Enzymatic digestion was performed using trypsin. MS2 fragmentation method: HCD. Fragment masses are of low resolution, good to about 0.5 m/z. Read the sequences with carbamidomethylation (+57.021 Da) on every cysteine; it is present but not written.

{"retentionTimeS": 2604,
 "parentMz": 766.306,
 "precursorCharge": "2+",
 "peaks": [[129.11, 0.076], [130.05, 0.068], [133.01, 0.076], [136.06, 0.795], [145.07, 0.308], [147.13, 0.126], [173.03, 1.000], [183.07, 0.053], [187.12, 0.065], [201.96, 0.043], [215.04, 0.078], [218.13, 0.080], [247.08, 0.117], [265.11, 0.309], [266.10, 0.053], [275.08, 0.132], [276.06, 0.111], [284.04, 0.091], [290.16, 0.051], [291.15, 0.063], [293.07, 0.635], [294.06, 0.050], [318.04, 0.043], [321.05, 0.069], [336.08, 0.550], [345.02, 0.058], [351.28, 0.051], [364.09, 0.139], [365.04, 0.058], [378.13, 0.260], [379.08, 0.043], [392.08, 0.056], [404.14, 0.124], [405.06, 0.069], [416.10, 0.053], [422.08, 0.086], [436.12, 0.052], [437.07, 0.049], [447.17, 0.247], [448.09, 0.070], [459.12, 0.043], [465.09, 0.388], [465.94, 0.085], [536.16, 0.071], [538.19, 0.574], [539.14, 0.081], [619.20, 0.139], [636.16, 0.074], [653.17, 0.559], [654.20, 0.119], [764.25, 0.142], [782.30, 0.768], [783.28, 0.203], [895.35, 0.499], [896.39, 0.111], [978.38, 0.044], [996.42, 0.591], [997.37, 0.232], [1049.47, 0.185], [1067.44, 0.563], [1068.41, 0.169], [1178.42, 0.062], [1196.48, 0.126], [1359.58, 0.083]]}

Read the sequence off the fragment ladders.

Taking the precursor at m/z 766.306 with its charge of 2+, we get a neutral mass of 1530.597 Da.

y series, read from the C-terminus, beginning at water plus a proton (19.018):
y1 147.13: +128.11 = K/Q
y2 218.13: +71.00 = A
y3 378.13: +160.00 = C(+57.02)
y4 538.19: +160.06 = C(+57.02)
y5 653.17: +114.98 = D
y6 782.30: +129.13 = E
y7 895.35: +113.05 = L/I
y8 996.42: +101.07 = T
y9 1067.44: +71.02 = A
y10 1196.48: +129.04 = E
y11 1359.58: +163.10 = Y
The last y ion falls 172.02 short of MH+, which corresponds to a gap, perhaps A + T, or D + G

Starting from a proton (1.007), the b series reads from the N-terminus:
b? 173.03: +172.02 = a gap, perhaps A + T, or D + G
b? 336.08: +163.05 = Y
b? 465.09: +129.01 = E
b? 536.16: +71.07 = A

That gives [gap 172.02]YEATLEDCCA(K/Q); these steps do not settle the rest. Each L may be isoleucine.

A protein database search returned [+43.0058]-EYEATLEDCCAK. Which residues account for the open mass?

172.02 Da is [+43.0058]-E, whose residues add up to 172.048.
Peptide mass: 1530.597 Da (calculated).

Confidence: probable
Peak assignments: 129.11: y_1-H2O, 136.06: imm. Y, 145.07: a_1, 147.13: y_1, 173.03: b_1, 218.13: y_2, 318.04: b_2-H2O, 336.08: b_2, 378.13: y_3, 379.08: y_3 M+1, 447.17: b_3-H2O, 448.09: b_3-H2O M+1, 465.09: b_3, 465.94: b_3 M+1, 536.16: b_4, 538.19: y_4, 539.14: y_4 M+1, 619.20: b_5-H2O, 636.16: y_5-NH3, 653.17: y_5, 654.20: y_5 M+1, 764.25: y_6-H2O, 782.30: y_6, 783.28: y_6 M+1, 895.35: y_7, 896.39: y_7 M+1, 978.38: y_8-H2O, 996.42: y_8, 997.37: y_8 M+1, 1049.47: y_9-H2O, 1067.44: y_9, 1068.41: y_9 M+1, 1178.42: y_10-H2O, 1196.48: y_10, 1359.58: y_11